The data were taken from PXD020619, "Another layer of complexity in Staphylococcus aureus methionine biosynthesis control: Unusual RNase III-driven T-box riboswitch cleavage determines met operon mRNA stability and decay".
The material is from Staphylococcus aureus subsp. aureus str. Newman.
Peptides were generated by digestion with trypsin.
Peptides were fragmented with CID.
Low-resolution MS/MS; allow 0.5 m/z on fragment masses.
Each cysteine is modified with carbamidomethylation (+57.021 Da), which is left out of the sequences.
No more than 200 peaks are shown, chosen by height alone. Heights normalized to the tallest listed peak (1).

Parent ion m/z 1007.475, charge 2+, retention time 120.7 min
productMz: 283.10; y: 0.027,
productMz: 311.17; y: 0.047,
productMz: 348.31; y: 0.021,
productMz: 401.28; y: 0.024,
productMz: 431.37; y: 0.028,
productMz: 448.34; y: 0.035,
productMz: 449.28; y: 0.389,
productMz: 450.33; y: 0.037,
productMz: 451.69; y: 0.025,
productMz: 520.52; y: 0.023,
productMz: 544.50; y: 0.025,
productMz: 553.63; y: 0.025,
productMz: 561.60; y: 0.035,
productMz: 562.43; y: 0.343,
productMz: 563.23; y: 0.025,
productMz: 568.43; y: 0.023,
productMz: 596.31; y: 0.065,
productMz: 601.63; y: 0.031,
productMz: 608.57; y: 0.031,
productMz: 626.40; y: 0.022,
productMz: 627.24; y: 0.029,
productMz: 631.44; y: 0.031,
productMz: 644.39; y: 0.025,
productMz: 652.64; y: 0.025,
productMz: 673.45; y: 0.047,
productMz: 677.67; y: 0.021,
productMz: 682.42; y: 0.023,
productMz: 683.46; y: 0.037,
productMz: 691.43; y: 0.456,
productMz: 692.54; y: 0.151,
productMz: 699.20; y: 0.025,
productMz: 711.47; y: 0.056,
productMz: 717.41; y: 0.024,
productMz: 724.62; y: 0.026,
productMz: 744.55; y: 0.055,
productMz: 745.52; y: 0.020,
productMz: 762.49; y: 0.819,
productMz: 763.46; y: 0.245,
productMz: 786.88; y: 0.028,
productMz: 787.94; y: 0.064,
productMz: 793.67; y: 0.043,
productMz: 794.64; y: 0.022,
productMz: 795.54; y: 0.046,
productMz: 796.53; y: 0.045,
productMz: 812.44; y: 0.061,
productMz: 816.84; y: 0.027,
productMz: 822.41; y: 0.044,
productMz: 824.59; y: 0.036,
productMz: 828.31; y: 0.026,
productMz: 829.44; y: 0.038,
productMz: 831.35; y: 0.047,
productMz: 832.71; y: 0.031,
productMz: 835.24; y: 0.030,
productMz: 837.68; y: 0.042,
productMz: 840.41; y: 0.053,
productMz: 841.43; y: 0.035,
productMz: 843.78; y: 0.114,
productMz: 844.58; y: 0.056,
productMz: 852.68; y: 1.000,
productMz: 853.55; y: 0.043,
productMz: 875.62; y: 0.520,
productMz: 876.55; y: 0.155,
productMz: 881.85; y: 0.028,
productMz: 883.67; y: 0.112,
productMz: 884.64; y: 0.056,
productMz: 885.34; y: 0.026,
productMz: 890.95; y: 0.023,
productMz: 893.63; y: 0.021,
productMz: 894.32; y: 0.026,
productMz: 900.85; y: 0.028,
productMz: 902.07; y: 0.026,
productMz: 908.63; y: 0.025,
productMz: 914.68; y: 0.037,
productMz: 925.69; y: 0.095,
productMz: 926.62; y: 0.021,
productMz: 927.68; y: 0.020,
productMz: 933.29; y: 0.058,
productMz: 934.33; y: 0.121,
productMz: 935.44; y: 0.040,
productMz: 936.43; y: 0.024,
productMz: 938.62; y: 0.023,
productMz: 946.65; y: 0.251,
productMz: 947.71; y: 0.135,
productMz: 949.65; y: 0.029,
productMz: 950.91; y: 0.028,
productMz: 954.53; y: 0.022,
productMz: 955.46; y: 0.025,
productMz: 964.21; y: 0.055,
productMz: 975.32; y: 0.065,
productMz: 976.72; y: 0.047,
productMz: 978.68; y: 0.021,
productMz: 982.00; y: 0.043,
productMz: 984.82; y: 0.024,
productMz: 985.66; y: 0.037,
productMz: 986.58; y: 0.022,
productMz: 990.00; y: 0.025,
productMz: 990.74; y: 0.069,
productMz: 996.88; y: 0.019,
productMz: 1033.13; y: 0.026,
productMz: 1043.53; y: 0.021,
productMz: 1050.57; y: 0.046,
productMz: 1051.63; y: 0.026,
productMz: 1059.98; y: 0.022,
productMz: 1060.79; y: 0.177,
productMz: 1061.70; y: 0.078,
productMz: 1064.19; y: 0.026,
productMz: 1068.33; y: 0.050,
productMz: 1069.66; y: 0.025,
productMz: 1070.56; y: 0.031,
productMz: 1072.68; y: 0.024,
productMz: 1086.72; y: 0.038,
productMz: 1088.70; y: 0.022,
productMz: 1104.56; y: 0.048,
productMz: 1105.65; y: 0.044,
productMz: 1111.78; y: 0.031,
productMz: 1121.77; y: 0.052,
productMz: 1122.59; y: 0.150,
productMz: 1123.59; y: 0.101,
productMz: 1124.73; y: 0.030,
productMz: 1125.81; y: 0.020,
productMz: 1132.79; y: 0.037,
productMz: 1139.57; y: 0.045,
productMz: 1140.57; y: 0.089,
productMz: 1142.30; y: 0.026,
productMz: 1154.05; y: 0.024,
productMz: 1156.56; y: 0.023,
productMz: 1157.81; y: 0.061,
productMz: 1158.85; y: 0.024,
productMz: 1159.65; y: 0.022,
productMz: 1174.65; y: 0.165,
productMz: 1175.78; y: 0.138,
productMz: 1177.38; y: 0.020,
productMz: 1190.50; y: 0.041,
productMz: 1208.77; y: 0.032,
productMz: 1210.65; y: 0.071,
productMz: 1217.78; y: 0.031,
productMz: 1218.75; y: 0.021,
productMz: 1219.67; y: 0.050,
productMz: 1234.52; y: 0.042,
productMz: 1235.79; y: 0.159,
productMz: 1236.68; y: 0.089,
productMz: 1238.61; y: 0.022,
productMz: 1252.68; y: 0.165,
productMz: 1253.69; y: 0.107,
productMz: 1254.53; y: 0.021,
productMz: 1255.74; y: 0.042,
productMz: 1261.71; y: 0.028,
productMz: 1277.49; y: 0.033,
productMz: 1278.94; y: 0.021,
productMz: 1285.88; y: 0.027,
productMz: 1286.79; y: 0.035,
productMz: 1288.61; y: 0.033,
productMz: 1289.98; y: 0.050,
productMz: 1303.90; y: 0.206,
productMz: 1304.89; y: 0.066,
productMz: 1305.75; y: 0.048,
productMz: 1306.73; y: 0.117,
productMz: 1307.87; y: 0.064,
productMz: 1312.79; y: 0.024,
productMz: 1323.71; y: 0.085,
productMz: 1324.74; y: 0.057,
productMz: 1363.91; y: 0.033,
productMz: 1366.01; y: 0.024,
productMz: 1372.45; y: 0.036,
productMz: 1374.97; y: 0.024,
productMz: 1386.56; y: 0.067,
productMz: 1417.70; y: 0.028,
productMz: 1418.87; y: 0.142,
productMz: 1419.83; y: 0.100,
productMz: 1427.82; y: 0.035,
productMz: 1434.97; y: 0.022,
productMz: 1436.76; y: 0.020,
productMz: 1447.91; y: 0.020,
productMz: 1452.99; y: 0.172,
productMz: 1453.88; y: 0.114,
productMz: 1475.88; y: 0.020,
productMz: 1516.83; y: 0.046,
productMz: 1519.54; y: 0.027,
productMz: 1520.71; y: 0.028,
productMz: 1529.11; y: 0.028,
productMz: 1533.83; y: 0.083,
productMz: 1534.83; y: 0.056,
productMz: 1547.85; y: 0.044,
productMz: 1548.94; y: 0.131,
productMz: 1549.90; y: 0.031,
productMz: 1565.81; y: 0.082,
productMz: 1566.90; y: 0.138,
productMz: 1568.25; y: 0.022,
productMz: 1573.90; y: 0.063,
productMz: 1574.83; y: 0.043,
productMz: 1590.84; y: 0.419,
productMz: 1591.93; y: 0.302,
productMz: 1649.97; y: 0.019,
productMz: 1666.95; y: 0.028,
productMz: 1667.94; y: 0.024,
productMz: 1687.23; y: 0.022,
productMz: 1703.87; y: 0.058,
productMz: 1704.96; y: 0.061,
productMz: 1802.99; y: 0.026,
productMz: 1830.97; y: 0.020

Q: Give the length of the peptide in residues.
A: 17 residues in total.

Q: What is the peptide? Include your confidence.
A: FYIGDDENNALAEITYR[+10.0083]
Confidence: very high
Other contenders: none found

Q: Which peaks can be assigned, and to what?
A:
311.17  b_2
348.31  y_2
449.28  y_3
450.33  y_3 M+1
562.43  y_4
563.23  y_4 M+1
568.43  a_5
596.31  b_5
683.46  a_6
691.43  y_5
692.54  y_5 M+1
711.47  b_6
762.49  y_6
763.46  y_6 M+1
812.44  a_7
822.41  b_7-H2O
840.41  b_7
841.43  b_7 M+1
843.78  y_15-H2O++
852.68  y_15++
875.62  y_7
876.55  y_7 M+1
934.33  y_16++
946.65  y_8
947.71  y_8 M+1
954.53  b_8
1050.57  b_9-H2O
1060.79  y_9
1061.70  y_9 M+1
1122.59  b_10-NH3
1123.59  b_10-NH3 M+1
1139.57  b_10
1174.65  y_10
1175.78  y_10 M+1
1235.79  b_11-NH3
1236.68  b_11-NH3 M+1
1252.68  b_11
1253.69  b_11 M+1
1303.90  y_11
1304.89  y_11 M+1
1306.73  b_12-NH3
1307.87  b_12-NH3 M+1
1323.71  b_12
1324.74  b_12 M+1
1418.87  y_12
1419.83  y_12 M+1
1452.99  b_13
1453.88  b_13 M+1
1533.83  y_13
1534.83  y_13 M+1
1547.85  b_14-H2O
1548.94  b_14-NH3
1549.90  b_14-NH3 M+1
1565.81  b_14
1590.84  y_14
1591.93  y_14 M+1
1649.97  b_15-NH3
1666.95  b_15
1667.94  b_15 M+1
1703.87  y_15
1704.96  y_15 M+1

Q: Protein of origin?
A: Acetyltransferase, GNAT family protein (NWMN_2419, A0A0H3KAG0), residues 16 to 32.

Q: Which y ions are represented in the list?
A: y2, y3, y4, y5, y6, y7, y8, y9, y10, y11, y12, y13, y14, y15 and y16.

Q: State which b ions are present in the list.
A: b2, b5, b6, b7, b8, b10, b11, b12, b13, b14 and b15.

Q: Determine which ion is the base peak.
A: m/z 852.68 represents y_15++, namely the last 15 residues (IGDDENNALAEITYR), charge 2+.